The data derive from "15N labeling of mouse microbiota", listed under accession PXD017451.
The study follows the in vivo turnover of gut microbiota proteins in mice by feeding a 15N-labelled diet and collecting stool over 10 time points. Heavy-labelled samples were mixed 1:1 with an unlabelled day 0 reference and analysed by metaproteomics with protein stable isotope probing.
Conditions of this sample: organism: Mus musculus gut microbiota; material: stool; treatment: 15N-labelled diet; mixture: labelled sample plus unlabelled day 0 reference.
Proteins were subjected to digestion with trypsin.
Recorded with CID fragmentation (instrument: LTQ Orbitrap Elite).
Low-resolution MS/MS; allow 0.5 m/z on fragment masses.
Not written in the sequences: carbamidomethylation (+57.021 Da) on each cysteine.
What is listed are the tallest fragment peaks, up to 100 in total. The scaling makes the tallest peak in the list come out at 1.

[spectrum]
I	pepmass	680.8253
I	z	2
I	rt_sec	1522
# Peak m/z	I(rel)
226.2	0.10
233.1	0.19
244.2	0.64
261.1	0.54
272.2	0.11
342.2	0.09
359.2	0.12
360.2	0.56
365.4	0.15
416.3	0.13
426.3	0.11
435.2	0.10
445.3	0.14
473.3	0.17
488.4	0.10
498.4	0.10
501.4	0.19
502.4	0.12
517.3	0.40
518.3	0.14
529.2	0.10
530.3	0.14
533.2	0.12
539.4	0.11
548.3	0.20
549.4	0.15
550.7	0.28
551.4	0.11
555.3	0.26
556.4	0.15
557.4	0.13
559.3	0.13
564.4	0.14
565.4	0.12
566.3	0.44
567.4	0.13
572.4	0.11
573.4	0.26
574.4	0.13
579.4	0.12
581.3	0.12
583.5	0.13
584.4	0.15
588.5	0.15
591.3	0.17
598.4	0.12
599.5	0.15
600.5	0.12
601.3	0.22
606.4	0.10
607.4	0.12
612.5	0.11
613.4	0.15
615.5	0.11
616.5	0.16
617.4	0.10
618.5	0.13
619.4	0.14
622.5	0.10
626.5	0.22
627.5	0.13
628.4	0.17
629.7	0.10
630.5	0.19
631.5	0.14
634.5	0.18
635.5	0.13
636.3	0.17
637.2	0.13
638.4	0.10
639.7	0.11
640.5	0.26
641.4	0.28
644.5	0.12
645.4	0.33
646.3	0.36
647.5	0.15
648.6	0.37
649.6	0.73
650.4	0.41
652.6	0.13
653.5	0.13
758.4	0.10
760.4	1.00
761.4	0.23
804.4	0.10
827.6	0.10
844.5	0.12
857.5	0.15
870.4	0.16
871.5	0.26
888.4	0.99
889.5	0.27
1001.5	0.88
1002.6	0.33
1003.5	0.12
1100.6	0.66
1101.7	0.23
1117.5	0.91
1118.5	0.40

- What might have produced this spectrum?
  #1 MEVIQNETGDPK (prob. 0.99)

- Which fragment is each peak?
  244.2: y2
359.2: y3
416.3: y4
517.3: y5
646.3: y6
760.4: y7
888.4: y8
1001.5: y9
1100.6: y10
615.5: y11^2+
261.1: b2
360.2: b3
473.3: b4
601.3: b5
844.5: b7
1117.5: b10
870.4: y8-H2O
233.1: a2
342.2: b3-H2O or y3-NH3
518.3: y5 isotope
647.5: y6 isotope
761.4: y7 isotope
889.5: y8 isotope
1101.7: y10 isotope
1118.5: b10 isotope

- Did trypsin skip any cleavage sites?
  There are none.

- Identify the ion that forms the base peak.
  The annotation at m/z 760.4 is y7, which stands for the last 7 residues (NETGDPK), charge 1+.

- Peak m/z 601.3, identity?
  Identity of m/z 601.3: b5 - the first 5 residues (MEVIQ), charge 1+.